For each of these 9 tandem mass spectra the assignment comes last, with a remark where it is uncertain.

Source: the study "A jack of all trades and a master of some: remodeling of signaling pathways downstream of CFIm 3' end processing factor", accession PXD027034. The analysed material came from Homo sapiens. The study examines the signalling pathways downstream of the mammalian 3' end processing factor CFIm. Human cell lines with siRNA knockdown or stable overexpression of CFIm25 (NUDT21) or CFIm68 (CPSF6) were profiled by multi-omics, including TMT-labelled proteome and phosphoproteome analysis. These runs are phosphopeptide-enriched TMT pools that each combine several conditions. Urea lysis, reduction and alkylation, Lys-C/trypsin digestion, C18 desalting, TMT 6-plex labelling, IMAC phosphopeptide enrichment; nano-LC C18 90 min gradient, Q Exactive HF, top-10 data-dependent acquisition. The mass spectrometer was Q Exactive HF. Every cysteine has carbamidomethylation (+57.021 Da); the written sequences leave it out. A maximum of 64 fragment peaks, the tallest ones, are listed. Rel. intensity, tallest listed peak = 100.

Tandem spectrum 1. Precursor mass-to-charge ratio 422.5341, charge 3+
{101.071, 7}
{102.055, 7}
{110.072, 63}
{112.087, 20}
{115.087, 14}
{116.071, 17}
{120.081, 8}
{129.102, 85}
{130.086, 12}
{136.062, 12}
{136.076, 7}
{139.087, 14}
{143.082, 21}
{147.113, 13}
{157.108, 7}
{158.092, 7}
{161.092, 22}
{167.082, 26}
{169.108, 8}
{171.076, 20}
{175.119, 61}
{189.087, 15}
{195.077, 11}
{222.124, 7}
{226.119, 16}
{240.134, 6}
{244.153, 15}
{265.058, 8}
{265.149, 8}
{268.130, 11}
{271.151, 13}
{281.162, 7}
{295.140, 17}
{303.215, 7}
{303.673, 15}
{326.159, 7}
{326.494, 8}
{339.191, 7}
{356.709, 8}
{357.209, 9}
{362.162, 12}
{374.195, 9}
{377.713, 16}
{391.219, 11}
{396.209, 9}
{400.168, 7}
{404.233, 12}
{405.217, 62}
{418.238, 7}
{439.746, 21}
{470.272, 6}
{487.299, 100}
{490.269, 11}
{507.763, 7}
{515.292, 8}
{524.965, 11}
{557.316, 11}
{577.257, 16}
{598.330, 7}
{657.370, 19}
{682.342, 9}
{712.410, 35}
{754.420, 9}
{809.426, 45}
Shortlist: {"TSTPS[Phospho]PQPSKR": "98%"}
Interpreted peaks:
* 487.299 = y4
* 175.119 = y1
* 712.410 = y6
* 161.092 = a2
* 439.746 = y8-H3PO4++
* 171.076 = b2-H2O
* 112.087 = immonium R-NH3
* 189.087 = b2
* 244.153 = y4++
* 391.219 = y7-H3PO4++
* 490.269 = y9-H3PO4++
* 356.709 = y6++
* 326.494 = y8+++ isotope
* 303.215 = y2
* 598.330 = y5-NH3
* 326.159 = y8+++
* 101.071 = immonium Q
* 157.108 = y1-H2O
* 158.092 = y1-NH3
* 470.272 = y4-NH3

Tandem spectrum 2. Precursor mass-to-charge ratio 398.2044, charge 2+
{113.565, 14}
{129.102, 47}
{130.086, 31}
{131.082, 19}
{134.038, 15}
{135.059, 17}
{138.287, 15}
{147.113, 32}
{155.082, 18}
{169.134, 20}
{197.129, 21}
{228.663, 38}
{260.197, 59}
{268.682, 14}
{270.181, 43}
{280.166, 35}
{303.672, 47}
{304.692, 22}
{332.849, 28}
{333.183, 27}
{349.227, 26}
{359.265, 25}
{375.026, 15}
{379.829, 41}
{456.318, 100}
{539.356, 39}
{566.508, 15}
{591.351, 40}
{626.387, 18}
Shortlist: {"AST[Phospho]PVLK": "95%", "AS[Phospho]TPVLK": "5%"}
Same sequence; the site is what is uncertain.
Interpreted peaks (best match):
* 456.318 = y4
* 260.197 = y2
* 129.102 = y1-H2O
* 270.181 = y5-H3PO4++
* 539.356 = y5-H3PO4
* 228.663 = y4++
* 147.113 = y1
* 130.086 = y1-NH3
* 359.265 = y3
* 197.129 = int. PV
* 169.134 = int. PV-CO
* 131.082 = a2
* 626.387 = y6-H3PO4

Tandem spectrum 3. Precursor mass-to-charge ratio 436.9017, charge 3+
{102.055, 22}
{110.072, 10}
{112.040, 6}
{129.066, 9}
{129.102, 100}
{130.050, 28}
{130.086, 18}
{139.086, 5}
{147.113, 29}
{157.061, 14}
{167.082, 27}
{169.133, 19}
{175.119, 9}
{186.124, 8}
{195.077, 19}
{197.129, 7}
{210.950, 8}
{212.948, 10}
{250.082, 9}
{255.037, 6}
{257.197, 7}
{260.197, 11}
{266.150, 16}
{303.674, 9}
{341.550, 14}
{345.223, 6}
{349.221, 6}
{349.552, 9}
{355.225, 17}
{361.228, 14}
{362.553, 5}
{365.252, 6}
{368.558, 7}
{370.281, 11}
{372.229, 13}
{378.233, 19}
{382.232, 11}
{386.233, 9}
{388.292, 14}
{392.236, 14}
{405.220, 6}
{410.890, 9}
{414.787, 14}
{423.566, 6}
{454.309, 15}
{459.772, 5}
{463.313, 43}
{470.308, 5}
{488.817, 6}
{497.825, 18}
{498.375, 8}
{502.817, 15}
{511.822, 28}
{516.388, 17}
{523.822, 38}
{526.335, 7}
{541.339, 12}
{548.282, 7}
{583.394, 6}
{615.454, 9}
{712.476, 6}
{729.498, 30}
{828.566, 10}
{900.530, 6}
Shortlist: {"[Acetyl]-SSS[Phospho]PVNVKKLK": "95%"}
Interpreted peaks:
* 129.102 = y1-H2O
* 463.313 = y8++
* 729.498 = y6
* 147.113 = y1
* 130.050 = b1
* 102.055 = a1
* 497.825 = y9-H3PO4++
* 130.086 = y1-NH3
* 516.388 = y4
* 414.787 = y7++
* 388.292 = y3
* 541.339 = y10-H3PO4++
* 260.197 = y2
* 370.281 = y3-H2O
* 828.566 = y7
* 615.454 = y5
* 498.375 = y4-H2O
* 712.476 = y6-NH3
* 365.252 = y6++
* 470.308 = int. NVKK

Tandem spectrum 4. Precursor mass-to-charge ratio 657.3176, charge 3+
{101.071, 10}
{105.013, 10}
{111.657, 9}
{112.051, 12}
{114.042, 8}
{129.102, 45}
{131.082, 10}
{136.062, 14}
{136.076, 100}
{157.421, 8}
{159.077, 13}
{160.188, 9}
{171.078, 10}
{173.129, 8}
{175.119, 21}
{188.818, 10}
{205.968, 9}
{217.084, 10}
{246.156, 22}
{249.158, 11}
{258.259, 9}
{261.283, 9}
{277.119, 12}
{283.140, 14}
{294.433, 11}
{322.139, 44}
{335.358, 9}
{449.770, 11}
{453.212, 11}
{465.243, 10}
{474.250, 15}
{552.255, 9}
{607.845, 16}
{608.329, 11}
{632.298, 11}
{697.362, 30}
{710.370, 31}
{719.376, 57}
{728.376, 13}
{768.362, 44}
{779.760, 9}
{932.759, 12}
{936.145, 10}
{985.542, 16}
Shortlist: none found

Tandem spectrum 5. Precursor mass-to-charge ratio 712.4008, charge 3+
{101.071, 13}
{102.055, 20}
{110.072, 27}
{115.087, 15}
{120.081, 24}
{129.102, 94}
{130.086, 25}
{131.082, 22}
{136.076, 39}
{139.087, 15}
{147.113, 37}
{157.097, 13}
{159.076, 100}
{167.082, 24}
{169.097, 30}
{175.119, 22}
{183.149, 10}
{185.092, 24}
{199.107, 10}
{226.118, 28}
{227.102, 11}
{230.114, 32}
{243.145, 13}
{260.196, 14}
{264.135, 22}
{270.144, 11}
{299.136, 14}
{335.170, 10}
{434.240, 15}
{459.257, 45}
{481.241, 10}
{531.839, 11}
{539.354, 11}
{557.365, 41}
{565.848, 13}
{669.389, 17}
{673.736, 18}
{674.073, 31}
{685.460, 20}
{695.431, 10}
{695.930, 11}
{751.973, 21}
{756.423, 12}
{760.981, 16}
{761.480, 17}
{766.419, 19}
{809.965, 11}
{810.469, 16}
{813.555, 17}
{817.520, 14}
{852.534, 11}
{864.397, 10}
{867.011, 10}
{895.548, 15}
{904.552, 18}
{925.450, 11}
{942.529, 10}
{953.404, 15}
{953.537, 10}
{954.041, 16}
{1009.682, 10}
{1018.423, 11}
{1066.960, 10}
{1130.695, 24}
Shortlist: {"TGASSLLNKSS[Phospho]PVKKPSLLK": "70%", "TGASSLLNKS[Phospho]SPVKKPSLLK": "30%"}
Same sequence; the site is what is uncertain.
Interpreted peaks (best match):
* 159.076 = b2
* 129.102 = y1-H2O
* 557.365 = y5
* 147.113 = y1
* 230.114 = b3
* 130.086 = y1-NH3
* 131.082 = a2
* 685.460 = y6
* 904.552 = y17-H3PO4++
* 761.480 = y14-H3PO4++ isotope
* 813.555 = y7
* 760.981 = y14-H3PO4++
* 810.469 = y14++ isotope
* 954.041 = y17++ isotope
* 299.136 = b4-H2O
* 817.520 = y15-H3PO4++
* 260.196 = y2
* 809.965 = y14++
* 539.354 = y5-H2O
* 953.537 = y17++
* 1009.682 = y9

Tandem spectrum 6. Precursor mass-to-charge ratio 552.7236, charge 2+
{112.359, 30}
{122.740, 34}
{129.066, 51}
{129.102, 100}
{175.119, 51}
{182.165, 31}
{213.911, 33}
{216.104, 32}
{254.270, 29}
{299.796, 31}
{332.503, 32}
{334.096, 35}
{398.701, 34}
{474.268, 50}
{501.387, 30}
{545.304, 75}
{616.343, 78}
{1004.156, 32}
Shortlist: none found

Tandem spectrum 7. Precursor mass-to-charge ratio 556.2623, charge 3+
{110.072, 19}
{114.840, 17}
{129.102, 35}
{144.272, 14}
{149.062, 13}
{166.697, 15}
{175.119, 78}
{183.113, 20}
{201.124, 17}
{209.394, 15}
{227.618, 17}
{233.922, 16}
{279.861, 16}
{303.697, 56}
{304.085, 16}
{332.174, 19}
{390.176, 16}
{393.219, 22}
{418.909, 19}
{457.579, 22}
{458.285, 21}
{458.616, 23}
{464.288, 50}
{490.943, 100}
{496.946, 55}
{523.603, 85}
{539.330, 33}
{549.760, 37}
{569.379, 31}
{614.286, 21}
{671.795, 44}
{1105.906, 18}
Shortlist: none found

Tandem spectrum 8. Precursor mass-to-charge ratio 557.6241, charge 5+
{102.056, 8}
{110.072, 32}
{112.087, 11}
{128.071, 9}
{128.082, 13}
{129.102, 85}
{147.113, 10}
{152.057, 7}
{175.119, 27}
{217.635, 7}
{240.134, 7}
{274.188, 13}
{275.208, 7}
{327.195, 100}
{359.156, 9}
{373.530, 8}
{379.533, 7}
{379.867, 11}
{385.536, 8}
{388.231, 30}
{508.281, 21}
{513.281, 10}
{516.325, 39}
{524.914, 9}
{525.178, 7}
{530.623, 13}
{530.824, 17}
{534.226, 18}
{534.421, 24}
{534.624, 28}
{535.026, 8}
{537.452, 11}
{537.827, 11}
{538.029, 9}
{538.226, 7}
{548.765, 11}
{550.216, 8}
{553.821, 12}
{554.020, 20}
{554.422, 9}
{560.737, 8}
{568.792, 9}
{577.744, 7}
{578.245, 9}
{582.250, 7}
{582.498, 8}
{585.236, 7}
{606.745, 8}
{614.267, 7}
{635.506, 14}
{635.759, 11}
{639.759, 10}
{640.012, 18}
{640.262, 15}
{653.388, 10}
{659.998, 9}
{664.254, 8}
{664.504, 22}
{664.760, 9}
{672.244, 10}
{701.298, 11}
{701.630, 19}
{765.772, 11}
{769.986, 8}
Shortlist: unassigned

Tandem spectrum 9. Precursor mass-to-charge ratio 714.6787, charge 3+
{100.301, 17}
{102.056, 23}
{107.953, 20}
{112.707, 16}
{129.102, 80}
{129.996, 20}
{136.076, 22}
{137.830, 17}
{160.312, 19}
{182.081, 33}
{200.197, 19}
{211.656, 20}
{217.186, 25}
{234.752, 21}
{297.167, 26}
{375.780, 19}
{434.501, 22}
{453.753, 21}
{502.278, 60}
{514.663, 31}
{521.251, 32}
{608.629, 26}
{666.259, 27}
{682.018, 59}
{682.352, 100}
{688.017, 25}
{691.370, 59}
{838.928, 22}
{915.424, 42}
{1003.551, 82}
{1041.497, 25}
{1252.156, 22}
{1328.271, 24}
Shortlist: no peptide assigned